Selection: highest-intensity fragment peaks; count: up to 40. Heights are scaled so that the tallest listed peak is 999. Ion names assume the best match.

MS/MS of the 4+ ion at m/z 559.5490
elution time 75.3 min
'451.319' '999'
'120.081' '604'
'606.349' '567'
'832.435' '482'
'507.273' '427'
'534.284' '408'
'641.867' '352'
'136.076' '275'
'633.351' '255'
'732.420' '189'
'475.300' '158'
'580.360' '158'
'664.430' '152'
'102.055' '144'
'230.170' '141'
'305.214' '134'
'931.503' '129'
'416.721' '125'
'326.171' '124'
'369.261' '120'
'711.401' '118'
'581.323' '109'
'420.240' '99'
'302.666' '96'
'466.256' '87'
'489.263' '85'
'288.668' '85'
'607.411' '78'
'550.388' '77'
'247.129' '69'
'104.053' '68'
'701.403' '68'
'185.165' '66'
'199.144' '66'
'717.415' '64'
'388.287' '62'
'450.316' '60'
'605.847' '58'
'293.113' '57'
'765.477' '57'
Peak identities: 451.319 y1 +K(tmtpro), 580.360 y2 +E, 711.401 y3 +M, 534.284 b2 +(tmtpro)-ND, 633.351 b3 +V, 732.420 b4 +V, 102.055 imm E, 104.053 imm M, 136.076 imm Y, 305.214 intact tag
Proposed peptides:
1. (tmtpro)-NDVVYETSQALMEK(tmtpro) [90%]
Formula: C85[13C]14H161N19[15N]4O32S
Monoisotopic mass: 2234.1750 Da
Explained intensity: 37%
Measured neutral mass: 2234.167 Da
Stretches of unproven order: N1-D2, Y5-L11
Probable second peptide in the scan: (tmtpro)-DSPLDVVVINDTGGVK(tmtpro) [z=4] - 507.273 b2, 550.388 y2, 607.411 y3, 664.430 y4, 765.477 y5, 832.435 b5, 931.503 b6

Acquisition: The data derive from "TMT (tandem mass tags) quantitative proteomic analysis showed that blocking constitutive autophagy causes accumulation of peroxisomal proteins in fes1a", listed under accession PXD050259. This sample is of Arabidopsis thaliana origin. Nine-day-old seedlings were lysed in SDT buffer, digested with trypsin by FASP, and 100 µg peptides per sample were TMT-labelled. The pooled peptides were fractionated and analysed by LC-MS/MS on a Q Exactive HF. Conditions of this sample: material: seedlings; medium: MS solid medium. Proteins were proteolysed with trypsin. MS/MS on Q Exactive HF, fragmentation by HCD.